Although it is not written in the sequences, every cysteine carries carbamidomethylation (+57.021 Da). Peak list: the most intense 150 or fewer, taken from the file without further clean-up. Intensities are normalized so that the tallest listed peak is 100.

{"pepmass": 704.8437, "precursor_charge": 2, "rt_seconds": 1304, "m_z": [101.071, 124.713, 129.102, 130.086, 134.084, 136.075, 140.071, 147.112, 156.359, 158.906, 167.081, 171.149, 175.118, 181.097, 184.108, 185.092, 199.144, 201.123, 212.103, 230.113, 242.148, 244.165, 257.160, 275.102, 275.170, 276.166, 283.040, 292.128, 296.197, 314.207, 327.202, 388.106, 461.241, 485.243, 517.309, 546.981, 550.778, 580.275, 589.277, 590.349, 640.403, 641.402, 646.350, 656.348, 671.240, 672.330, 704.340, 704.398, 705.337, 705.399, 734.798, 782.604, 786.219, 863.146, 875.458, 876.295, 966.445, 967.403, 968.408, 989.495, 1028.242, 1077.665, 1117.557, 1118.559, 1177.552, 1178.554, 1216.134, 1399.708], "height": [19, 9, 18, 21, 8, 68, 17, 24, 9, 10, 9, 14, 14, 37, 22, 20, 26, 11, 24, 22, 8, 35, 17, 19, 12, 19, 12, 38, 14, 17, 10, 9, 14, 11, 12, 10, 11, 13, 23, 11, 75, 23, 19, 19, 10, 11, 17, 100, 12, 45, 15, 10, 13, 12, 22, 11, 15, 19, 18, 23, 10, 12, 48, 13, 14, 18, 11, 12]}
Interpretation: YQQNTQEQITR
Confidence: 0.99
Formula: C58H93N19O22
Precursor error: -1.0 ppm
Explained intensity: 23%
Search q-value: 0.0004
Species: Sparus aurata
Precursor neutral mass: 1407.673 Da
Labelled peaks:
  101.071 imm(Q)
  136.075 imm(Y)
  175.118 y1
  275.102 b2-17
  276.166 y2
  292.128 b2
  517.309 y4
  646.350 y5
  875.458 y7
  989.495 y8
  1117.557 y9
  1118.559 y9 M+1

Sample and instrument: Origin (species): Sparus aurata. The proteins had been digested by trypsin. Instrument of acquisition: Q Exactive.